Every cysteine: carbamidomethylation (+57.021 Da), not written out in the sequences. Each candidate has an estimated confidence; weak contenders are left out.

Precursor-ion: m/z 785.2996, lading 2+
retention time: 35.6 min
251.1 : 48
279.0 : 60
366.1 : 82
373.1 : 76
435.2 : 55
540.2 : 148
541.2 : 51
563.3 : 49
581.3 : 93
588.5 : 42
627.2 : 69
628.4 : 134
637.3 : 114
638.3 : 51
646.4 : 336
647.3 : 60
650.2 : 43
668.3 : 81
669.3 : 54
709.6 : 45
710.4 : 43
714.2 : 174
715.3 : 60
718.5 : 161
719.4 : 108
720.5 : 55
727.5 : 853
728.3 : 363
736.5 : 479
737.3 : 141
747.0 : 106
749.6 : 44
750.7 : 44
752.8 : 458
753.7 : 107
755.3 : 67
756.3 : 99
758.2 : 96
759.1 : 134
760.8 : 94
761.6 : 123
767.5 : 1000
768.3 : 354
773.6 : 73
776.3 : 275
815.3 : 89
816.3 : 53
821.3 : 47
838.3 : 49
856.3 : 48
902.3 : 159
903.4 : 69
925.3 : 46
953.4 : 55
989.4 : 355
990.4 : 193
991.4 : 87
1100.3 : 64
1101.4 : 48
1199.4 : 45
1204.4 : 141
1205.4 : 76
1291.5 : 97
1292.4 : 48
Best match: DYSSQSSTSSS[Phospho]PEK (fairly high)
Elemental formula: C59H93N16O32P
Explained intensity: 43%
Backbone bonds with an ion: 9 of 13
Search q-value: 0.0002
Observed mass: 1568.585 Da
Order not fixed by the main ion series: D1-Y2, S4-Q5, P12-K14
Peak assignments:
736.5 → precursor-98^2
989.4 → y9
646.4 → y12^2
776.3 → precursor-18^2
990.4 → y9 M+1
714.2 → y6
902.3 → y8
540.2 → y4
1204.4 → y11
637.3 → y12-18^2
1291.5 → y12
581.3 → b5
815.3 → y7
366.1 → b3
668.3 → b6
1205.4 → y11 M+1
373.1 → y3
627.2 → y5
903.4 → y8 M+1
755.3 → b7
1100.3 → y10-17
715.3 → y6 M+1
279.0 → b2
435.2 → b4-18
816.3 → y7 M+1
541.2 → y4 M+1
563.3 → b5-18
838.3 → b8-18
1101.4 → y10-17 M+1
1292.4 → y12 M+1
856.3 → b8
251.1 → a2
925.3 → b9-18
650.2 → b6-18

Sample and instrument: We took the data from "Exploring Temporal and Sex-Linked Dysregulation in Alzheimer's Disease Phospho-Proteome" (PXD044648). The biological material was derived from Mus musculus. Sample conditions: material: hippocampus; time: 9 months of age; extract: TiO2-enriched phosphopeptides. Enzyme: trypsin. Tandem mass spectra were obtained on LTQ Orbitrap Elite by means of CID fragmentation. Fragment masses are of low resolution, good to about 0.5 m/z.